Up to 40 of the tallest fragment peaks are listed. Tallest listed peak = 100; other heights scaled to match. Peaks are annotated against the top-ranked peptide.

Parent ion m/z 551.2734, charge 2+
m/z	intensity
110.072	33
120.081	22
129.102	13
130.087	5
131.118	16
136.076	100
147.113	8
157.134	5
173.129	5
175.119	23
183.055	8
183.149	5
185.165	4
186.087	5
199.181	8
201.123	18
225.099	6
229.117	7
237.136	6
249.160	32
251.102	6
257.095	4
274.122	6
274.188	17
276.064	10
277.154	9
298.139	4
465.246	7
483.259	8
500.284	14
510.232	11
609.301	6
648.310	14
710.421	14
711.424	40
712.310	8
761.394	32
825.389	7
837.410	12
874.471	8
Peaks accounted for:
175.119	y1
712.310	y5
825.389	y6
277.154	b2
648.310	y5-CH4SO
761.394	y6-CH4SO
249.160	a2
120.081	imm. F
136.076	imm. Y
Call: YLLNM[+15.9949]FER
Estimated confidence: high, 90%
Elemental formula: C50H76N12O14S | Calculated monoisotopic mass: 1100.5325 Da | Mass error: -0.2 ppm | Backbone bonds with an ion: 3 of 7 | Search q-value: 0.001 | Stretches of unproven order: Y1-L2, N4-E7

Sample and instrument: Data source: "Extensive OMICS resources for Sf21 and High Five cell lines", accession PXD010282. Species listed for the study: Spodoptera frugiperda and Trichoplusia ni. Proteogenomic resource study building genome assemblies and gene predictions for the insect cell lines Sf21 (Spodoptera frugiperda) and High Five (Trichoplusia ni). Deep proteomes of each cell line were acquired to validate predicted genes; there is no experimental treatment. Conditions of this sample: strain: Sf21; material: cells; extract: tryptic peptides, high pH reversed-phase prefractionated; method: MaxQuant Andromeda peak list, HCD FTMS. The protein sample was treated with trypsin for digestion. The peak lists were processed by MaxQuant, which moves fragments of known charge to their 1+ m/z.